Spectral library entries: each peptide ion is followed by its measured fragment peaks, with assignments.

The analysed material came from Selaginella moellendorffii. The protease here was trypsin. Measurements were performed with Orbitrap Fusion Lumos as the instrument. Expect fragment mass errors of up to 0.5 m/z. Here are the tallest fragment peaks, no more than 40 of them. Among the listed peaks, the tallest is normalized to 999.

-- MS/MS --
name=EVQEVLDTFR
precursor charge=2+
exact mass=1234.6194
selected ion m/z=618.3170
mz	rel. int.	assignment
322.26	65	y2
339.24	87	b3-H2O
423.34	116	y3
468.27	248	b4-H2O
486.45	74	b4
495.51	105	y8-H2O++
504.55	395	y8++
524.51	75
538.38	669	y4
539.33	200	y4 isotope
567.36	481	b5-H2O
568.33	165	b5-H2O isotope
569.60	67
575.62	70
585.35	248	b5
586.47	121	b5 isotope
596.77	70
600.59	382
602.70	64
604.53	107
605.77	124
606.66	116
607.68	70
608.72	242
609.67	633	prec-H2O++
610.78	69
651.50	999	y5
652.51	334	y5 isotope
680.53	221	b6-H2O
681.41	63
698.54	173	b6
699.50	77	b6 isotope
705.72	66
750.63	297	y6
751.67	96	y6 isotope
879.63	309	y7
880.60	141	y7 isotope
896.72	89
1007.72	131	y8
1008.74	82	y8 isotope
Confidence in the match: firm

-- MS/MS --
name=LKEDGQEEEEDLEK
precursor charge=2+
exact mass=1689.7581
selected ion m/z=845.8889
mz	rel. int.	assignment
486.29	60
643.59	70	a6
752.74	999
753.45	141
756.67	60
772.94	86
785.66	107
789.69	161	y13++
791.48	69
794.03	126
800.96	76
802.48	76
808.48	70
812.92	101
814.12	144
815.15	95
817.66	65
818.89	102
822.36	72
824.14	99
825.42	105
827.33	267
828.56	329
830.78	79
831.79	170
832.47	73
833.76	123
834.51	88
836.91	183	prec-H2O++
837.76	113
941.77	101
1020.79	110	y8
1058.68	62	b9
1205.83	292	y10
1206.84	91	y10 isotope
1302.87	107	b11
1320.86	114	y11
1431.92	76	y12-H2O
1449.88	202	y12
1450.95	81	y12 isotope
Confidence in the match: firm

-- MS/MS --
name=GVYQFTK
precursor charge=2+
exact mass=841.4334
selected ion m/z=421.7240
mz	rel. int.	assignment
129.19	43
157.06	84
229.22	31
335.28	31
343.70	176	y5++
344.34	117
380.84	61
395.38	83	y3
401.14	35
403.27	53
404.40	197
405.45	41
409.47	157
410.16	75
412.16	105
413.14	361	prec-H2O++
415.23	125
430.38	62	b4-H2O
459.39	36
465.88	39
470.60	59
479.80	34
486.15	33
487.35	113
490.68	32
494.74	98
499.09	130
503.44	58
515.54	69
516.60	39
518.09	76
523.43	75	y4
524.41	42
545.56	85
574.71	33
614.43	31
659.59	64
686.55	999	y5
687.48	434	y5 isotope
696.47	73	b6
Confidence in the match: good